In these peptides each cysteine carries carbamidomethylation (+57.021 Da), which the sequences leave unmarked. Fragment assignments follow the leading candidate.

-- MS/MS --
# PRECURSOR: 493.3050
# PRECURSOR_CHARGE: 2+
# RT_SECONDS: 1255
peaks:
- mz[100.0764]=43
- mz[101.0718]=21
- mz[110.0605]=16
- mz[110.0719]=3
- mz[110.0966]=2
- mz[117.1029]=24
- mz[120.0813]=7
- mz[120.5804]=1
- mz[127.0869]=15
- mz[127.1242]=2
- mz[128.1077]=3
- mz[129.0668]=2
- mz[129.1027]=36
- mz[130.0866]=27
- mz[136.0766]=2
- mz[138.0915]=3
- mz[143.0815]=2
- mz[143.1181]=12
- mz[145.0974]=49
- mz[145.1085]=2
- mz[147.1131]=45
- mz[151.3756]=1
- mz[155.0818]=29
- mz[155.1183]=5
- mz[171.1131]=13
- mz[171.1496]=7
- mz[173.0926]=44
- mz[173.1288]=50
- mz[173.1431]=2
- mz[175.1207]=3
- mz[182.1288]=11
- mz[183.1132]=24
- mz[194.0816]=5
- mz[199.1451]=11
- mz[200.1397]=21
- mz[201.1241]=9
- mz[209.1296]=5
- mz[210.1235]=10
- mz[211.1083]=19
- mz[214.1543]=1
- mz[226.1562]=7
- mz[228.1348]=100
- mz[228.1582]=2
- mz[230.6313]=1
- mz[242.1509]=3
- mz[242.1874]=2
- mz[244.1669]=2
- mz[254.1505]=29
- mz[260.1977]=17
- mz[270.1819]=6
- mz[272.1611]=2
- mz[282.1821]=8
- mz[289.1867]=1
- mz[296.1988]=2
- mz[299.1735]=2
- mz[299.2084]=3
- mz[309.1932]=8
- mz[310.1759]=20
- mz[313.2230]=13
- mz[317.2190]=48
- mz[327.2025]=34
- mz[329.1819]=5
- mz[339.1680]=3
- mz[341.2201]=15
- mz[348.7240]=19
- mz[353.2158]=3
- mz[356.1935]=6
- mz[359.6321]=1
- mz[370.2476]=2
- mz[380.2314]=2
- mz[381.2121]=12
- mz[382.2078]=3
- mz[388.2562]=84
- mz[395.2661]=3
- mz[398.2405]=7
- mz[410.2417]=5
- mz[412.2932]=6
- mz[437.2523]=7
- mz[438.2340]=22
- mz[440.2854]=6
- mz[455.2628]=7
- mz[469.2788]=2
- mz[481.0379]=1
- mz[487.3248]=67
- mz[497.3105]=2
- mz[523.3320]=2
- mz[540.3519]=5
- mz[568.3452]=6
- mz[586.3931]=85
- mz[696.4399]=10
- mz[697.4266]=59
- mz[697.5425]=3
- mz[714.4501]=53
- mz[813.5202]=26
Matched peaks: 147.11 -> y1; 260.20 -> y2; 317.22 -> y3; 388.26 -> y4; 487.32 -> y5; 244.17 -> y5^2; 586.39 -> y6; 714.45 -> y7; 813.52 -> y8; 173.09 -> b2; 272.16 -> b3; 129.10 -> y1-H2O; 130.09 -> y1-NH3; 242.19 -> y2-H2O; 299.21 -> y3-H2O; 370.25 -> y4-H2O; 697.43 -> y7-NH3; 155.08 -> b2-H2O; 254.15 -> b3-H2O; 382.21 -> b4-H2O; 145.10 -> a2; 129.07 -> int(AG); 143.12 -> int(VA-CO); 171.11 -> int(VA); 171.15 -> int(VV-CO); 173.13 -> int(TV-CO); 183.11 -> int(TV-H2O); 199.15 -> int(VV); 200.14 -> int(VQ-CO); 201.12 -> int(TV); 228.13 -> int(VQ); 242.15 -> int(AGL); 270.18 -> int(VVA); 327.20 -> int(VQV); 329.18 -> int(TVQ); 341.22 -> int(VAGL); 398.24 -> int(QVVA); 101.07 -> immonium Q
Leading candidate: ATVQVVAGLK
Match probability: 99%
Other contenders: none
Modified residues: none
Chemical formula: C44H80N12O13
Monoisotopic mass: 984.5968 Da
Intensity explained: 73%
Backbone bonds with an ion: 8 of 9

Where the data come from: Proteolysis: trypsin. Mass spectrometer: Q Exactive. Fragmentation method: HCD.